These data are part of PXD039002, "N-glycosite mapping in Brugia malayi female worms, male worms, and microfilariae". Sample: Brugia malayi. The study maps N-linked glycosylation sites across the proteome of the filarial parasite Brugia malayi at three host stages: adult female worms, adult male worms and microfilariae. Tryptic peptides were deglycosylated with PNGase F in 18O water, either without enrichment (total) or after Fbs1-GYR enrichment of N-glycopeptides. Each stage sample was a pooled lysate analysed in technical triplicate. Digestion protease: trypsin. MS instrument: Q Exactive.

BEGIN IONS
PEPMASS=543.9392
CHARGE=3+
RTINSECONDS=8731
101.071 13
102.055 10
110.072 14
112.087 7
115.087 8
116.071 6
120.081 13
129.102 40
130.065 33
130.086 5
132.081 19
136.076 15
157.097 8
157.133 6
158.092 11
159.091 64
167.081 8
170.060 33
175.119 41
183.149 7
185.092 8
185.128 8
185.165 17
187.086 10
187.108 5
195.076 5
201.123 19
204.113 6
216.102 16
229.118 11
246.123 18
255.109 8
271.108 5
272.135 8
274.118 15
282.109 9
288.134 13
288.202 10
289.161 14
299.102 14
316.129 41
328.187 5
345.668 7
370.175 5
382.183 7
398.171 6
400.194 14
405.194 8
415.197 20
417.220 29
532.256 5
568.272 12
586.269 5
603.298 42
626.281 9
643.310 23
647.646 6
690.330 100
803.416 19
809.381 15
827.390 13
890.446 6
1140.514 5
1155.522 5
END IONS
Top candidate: WEVLDPSISWQNR, probability 99%
Modified residues: none | Chemical formula: C74H108N20O22 | Explained intensity: 61% | Measured neutral mass: 1628.796 Da
Peak identities:
101.071	immonium Q
102.055	immonium E
112.087	immonium R-NH3
157.097	int. PS-CO
158.092	y1-NH3
159.091	immonium W
167.081	int. PS-H2O
175.119	y1
185.092	int. PS
201.123	int. SI
229.118	int. EV
246.123	int. SW-CO
272.135	y2-NH3
274.118	int. SW
288.134	a2
289.161	y2
316.129	b2
328.187	int. VLD
345.668	y5 2+
400.194	y3-NH3
415.197	b3
417.220	y3
586.269	y4-NH3
603.298	y4
643.310	b5
690.330	y5
803.416	y6
809.381	b7-H2O
827.390	b7
890.446	y7